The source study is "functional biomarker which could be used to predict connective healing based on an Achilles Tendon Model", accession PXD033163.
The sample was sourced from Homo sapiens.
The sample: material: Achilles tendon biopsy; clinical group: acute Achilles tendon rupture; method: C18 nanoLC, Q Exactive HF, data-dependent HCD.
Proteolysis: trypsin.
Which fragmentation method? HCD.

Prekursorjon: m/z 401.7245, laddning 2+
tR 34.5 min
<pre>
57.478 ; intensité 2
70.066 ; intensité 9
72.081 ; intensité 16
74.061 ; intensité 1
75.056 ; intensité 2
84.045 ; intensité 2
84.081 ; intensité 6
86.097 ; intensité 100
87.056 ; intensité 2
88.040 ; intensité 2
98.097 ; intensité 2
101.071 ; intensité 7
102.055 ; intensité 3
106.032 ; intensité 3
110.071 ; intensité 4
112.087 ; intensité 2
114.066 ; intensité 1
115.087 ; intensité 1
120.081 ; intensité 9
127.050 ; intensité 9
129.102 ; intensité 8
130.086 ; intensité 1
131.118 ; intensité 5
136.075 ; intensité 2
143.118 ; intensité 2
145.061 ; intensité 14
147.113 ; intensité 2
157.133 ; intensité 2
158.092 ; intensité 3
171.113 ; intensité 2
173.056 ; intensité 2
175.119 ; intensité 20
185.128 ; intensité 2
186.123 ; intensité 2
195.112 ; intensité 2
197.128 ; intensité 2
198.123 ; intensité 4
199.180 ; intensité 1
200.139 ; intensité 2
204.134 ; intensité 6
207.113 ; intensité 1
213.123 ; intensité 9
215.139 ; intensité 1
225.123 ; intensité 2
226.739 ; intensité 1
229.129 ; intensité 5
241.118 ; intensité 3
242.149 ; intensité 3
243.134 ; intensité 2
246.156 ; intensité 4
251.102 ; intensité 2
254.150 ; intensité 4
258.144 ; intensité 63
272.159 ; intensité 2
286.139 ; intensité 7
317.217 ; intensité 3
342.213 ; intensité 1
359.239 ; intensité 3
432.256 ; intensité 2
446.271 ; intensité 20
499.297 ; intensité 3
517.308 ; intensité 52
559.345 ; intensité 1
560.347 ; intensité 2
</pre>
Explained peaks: y1 175.119, y2 246.156, y3 359.239, y4 446.271, y5 517.308, b1 173.056, b2 286.139, y1-NH3 158.092, y2-NH3 229.129, y3-NH3 342.213, y5-H2O 499.297, a1 145.061, a2 258.144, int LA-CO 157.133, int LA 185.128, int LAS-H2O 254.150, int LAS 272.159, imm(L/I) 86.097, imm(D) 88.040, imm(R-NH3) 112.087
Leading candidate: (+57.02)-DLASIAR (likely); or D(+57.02)LASIAR (unlikely)
Precursor neutral mass: 801.434 Da